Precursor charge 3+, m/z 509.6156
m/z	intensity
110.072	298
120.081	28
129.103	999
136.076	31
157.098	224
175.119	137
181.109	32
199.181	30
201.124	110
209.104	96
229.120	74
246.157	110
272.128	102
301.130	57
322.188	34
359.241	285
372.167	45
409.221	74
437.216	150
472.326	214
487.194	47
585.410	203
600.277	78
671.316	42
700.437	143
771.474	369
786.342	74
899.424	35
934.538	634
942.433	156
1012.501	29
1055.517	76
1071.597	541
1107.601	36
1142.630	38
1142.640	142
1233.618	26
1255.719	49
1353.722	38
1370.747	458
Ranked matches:
  GVDLAHYADLLIAR | high
Modifications: none
Monoisotopic mass: 1525.8253 Da
Mass error: -0.2 ppm
Explained intensity: 91%
Backbone bonds with an ion: 12 of 13
Protein match: Mannitol dehydrogenase family protein (HWQ14_17275, A0A7H8UHV9)
Position in protein: 340-353
Species: Enterobacter cloacae
Observed mass: 1525.825 Da
Stretches of unproven order: G1-V2
Matched peaks: 110.072 immonium H, 129.103 a2, 136.076 immonium Y, 157.098 b2, 175.119 y1, 181.109 internal AH-CO, 201.124 internal DL-CO, 209.104 internal AH, 229.120 internal DL, 246.157 y2, 272.128 b3, 301.130 internal HY, 322.188 internal LAH, 359.241 y3, 372.167 internal AHY, 437.216 internal DLAH, 472.326 y4, 487.194 internal HYAD, 585.410 y5, 700.437 y6, 771.474 y7, 934.538 y8, 942.433 b9, 1055.517 b10, 1071.597 y9, 1142.630 y10, 1255.719 y11, 1353.722 y12-NH3, 1370.747 y12

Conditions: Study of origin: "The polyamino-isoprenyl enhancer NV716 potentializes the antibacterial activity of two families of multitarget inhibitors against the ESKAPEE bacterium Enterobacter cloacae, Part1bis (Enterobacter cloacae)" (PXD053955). The sample under study is from Enterobacter cloacae. Enzyme used for proteolysis: trypsin. The instrument in this experiment was Q Exactive Plus. Note that fragments of known charge are reported as if singly charged.